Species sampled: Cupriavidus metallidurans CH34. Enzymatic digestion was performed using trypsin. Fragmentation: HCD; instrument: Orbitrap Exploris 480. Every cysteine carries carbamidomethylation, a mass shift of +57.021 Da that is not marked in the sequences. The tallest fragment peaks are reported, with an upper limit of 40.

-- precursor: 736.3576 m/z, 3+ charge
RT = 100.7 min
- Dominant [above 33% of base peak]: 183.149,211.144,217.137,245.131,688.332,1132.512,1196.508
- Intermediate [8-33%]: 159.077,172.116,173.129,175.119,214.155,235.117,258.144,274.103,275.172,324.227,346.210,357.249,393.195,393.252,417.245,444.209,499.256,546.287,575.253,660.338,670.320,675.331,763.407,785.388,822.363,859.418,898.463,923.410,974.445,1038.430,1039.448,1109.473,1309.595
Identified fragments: 275.172 [y2] | 346.210 [y3] | 417.245 [y4] | 546.287 [y5] | 675.331 [y6] | 822.363 [y7] | 923.410 [y8] | 1038.430 [y9] | 1109.473 [y10] | 1196.508 [y11] | 1309.595 [y12] | 245.131 [b2] | 575.253 [b6] | 688.332 [b7] | 785.388 [b8] | 898.463 [b9] | 258.144 [y2-NH3] | 859.418 [y8-CH4SO] | 974.445 [y9-CH4SO] | 1132.512 [y11-CH4SO] | 670.320 [b7-H2O] | 217.137 [a2] | 660.338 [a7] | 159.077 [int. SA] | 183.149 [int. LP-CO] | 211.144 [int. LP] | 274.103 [int. ADS] | 324.227 [int. LPI]
Candidate: MLADSGLPIISADTM(ox)EEAAQK (almost certain)
PTMs: oxidation on M15; Formula: C92H155N23O35S2; Error: +0.6 ppm; Share of listed intensity explained: 81%; Cleavages seen: 15 of 20; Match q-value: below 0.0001; Neutral mass: 2206.051 Da; Order taken from the database: M1-L2, A3-G6, Q20-K21